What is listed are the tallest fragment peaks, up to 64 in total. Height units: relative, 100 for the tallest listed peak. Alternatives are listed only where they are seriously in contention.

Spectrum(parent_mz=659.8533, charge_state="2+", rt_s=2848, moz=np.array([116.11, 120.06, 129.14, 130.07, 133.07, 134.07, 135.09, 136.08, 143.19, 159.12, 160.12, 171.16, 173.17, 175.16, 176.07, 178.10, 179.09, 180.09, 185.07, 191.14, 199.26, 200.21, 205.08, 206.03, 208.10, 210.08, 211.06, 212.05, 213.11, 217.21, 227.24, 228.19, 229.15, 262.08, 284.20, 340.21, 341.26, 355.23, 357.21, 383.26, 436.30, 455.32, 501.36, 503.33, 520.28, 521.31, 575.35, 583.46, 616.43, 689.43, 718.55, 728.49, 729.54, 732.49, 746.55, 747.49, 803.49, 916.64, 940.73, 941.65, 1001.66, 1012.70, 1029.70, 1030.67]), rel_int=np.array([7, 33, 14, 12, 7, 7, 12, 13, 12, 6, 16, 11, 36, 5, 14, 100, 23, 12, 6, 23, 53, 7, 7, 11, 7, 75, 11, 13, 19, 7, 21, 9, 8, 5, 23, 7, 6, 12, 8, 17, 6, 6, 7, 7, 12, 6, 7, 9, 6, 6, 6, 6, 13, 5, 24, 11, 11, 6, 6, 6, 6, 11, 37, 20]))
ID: LLNNKYPDAVAT, firm, 99%
Formula: C59H95N15O19
Monoisotopic mass: 1317.6929 Da
Bonds covered: 7 of 11
Neutral mass: 1317.692 Da
Residues the ladder does not order: P7-A9
Peaks accounted for:
| m/z | ion |
|---|---|
| 120.06 | y1 |
| 136.08 | immonium Y |
| 191.14 | y2 |
| 199.26 | a2 |
| 227.24 | b2 |
| 455.32 | b4 |
| 583.46 | b5 |
| 728.49 | b6-H2O |
| 729.54 | b6-NH3 |
| 746.55 | b6 |
| 747.49 | b6 M+1 |
| 940.73 | b8-H2O |
| 1001.66 | a9 |
| 1012.70 | b9-NH3 |
| 1029.70 | b9 |
| 1030.67 | b9 M+1 |

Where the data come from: Enzyme used for proteolysis: trypsin. Fragmentation used: HCD. The fragment scans are low resolution (about ±0.5 m/z).